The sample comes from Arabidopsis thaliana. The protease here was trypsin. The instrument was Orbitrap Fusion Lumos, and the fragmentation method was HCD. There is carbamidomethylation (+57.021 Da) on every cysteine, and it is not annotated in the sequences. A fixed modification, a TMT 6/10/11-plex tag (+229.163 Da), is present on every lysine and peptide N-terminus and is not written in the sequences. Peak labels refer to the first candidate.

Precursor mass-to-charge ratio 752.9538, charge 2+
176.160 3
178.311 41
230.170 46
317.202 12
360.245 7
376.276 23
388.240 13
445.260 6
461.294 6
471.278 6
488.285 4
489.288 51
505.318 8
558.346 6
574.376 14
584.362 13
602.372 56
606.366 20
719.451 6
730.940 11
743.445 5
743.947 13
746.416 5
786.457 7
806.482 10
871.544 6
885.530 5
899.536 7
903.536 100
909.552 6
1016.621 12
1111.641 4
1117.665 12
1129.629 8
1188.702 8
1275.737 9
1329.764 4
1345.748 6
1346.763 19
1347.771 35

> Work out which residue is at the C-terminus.
Lysine (K)

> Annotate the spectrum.
y_1 +K (376.276) | y_2 +E (505.318) | y_3 +T (606.366) | y_4 +I (719.451) | y_5 +S (806.482) | y_6 +P (903.536) | y_7 +L (1016.621) | y_8 +T (1117.665) | y_9 +A (1188.702) | b_1 +S (317.202) | b_2 +A (388.240) | b_3 +T (489.288) | b_4 +L (602.372) | b_6 +PS (786.457) | b_7 +I (899.536) | b_9 +TE (1129.629) | y_6-H2O (885.530) | b_3-H2O (471.278) | b_4-H2O (584.362) | a_2 (360.245) | a_3 (461.294) | a_4 (574.376) | a_7 (871.544) | p-H2O++ (743.947) | whole tag (230.170)

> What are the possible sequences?
SATLPSITEK
Match confidence: very high, 99%

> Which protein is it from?
Plastidial pyruvate kinase 2 (PKP2, Q9FLW9), residues 270 to 279; it is shared, with other genes numbering 1.

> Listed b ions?
b1, b2, b3, b4, b6, b7 and b9.